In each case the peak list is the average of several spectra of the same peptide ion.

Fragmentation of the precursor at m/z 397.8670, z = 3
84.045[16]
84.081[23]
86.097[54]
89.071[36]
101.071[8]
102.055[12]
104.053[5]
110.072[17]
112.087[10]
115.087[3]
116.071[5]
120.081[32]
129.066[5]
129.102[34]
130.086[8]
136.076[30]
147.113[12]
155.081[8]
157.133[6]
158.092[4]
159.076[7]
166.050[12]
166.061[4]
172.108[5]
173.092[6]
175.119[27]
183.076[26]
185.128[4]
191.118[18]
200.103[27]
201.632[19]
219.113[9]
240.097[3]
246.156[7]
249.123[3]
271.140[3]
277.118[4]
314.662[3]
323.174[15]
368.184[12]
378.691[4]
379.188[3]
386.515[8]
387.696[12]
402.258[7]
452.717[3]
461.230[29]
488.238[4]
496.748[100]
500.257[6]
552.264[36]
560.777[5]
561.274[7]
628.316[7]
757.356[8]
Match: AQAFEQDRAR
Chance of being right: 99%
Explained intensity: 61%
Cleavages seen: 8 of 9
Order not fixed by the main ion series: Q6-D7
Fragment ions: imm E-H2O 84.045, imm Q 101.071, imm E 102.055, imm R-NH3 112.087, imm F 120.081, y1-NH3 158.092, a2 172.108, y1 175.119, b2-NH3 183.076, internal AF-CO 191.118, b2 200.103, y3^2 201.632, internal AF 219.113, y2 246.156, internal FE-CO 249.123, b3 271.140, internal FE 277.118, y5-NH3^2 314.662, y5^2 323.174, y6-H2O^2 378.691, y6-H2O^2 M+1 379.188, y6^2 387.696, y3 402.258, y7-NH3^2 452.717, y7^2 461.230, y8-NH3^2 488.238, y8^2 496.748, y4-NH3 500.257, y9-NH3^2 552.264, y9^2 560.777, y9^2 M+1 561.274, y5-NH3 628.316, y6-NH3 757.356

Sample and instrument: Source organism: Escherichia coli. Acquired with HCD fragmentation.